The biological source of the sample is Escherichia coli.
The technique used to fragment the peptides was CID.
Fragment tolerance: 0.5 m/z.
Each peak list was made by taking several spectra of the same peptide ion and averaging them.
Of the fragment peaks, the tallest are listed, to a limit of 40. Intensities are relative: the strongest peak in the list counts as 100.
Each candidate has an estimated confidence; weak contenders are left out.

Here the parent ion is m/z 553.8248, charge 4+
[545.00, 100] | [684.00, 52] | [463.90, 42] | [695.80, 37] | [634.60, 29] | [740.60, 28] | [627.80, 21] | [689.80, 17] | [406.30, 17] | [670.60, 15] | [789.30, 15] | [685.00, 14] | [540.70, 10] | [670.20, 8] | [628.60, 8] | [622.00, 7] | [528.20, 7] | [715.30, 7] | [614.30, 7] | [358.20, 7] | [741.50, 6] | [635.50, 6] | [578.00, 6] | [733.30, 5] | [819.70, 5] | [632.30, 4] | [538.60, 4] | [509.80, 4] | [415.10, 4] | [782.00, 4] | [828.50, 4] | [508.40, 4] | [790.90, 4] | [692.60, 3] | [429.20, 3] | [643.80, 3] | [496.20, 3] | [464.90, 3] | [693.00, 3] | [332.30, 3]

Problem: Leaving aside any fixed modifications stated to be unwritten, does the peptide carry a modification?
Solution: No, there is none to report.

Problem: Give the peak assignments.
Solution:
y3+: 332.30
b7++: 406.30
y4-H2O+: 429.20
b8++: 463.90
b10++: 578.00
b17+++: 627.80
y6+: 632.30
b11++: 634.60
b18+++: 670.60
b12++: 684.00
b19+++: 689.80
y7+: 733.30
b13++: 740.60
b15++: 819.70

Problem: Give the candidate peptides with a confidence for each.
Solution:
  AAKIRRDDEVIVLTGKDKGK | 99%

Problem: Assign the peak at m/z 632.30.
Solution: The ion at m/z 632.30 is y6+, corresponding to the last 6 residues (GKDKGK), charge 1+.

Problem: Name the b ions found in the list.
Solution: b7, b8, b10, b11, b12, b13, b15, b17, b18 and b19.